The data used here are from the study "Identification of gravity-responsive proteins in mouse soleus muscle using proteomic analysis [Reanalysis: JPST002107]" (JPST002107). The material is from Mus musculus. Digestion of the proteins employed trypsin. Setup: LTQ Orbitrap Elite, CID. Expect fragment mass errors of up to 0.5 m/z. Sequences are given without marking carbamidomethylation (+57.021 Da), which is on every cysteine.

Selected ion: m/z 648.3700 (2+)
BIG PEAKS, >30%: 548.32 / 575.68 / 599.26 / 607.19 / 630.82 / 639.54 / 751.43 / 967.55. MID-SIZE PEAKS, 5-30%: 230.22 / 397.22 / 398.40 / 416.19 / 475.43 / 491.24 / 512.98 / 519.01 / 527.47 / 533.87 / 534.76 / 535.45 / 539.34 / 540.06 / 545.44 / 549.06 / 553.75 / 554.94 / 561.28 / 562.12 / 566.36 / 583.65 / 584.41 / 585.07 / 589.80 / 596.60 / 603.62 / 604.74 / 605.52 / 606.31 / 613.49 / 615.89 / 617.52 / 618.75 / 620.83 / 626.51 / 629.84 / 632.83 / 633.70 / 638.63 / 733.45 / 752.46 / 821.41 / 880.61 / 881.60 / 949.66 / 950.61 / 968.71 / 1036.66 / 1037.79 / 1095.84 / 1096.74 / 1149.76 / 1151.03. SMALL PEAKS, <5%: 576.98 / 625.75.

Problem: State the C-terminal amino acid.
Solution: The residue is lysine (K).

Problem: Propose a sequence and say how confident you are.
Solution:
1) VTKSEPKEHLK [firm, 99%]

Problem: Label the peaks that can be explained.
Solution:
397.22 → y3+
416.19 → b4+
545.44 → b5+
548.32 → y9++
575.68 → b10++
599.26 → y10++
639.54 → p-H2O++
733.45 → y6-H2O+
751.43 → y6+
880.61 → y7+
881.60 → b8-H2O+
967.55 → y8+
968.71 → y8+ 13C
1036.66 → b9+
1149.76 → b10+

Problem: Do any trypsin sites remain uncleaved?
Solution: 2 altogether: after K3 and K7.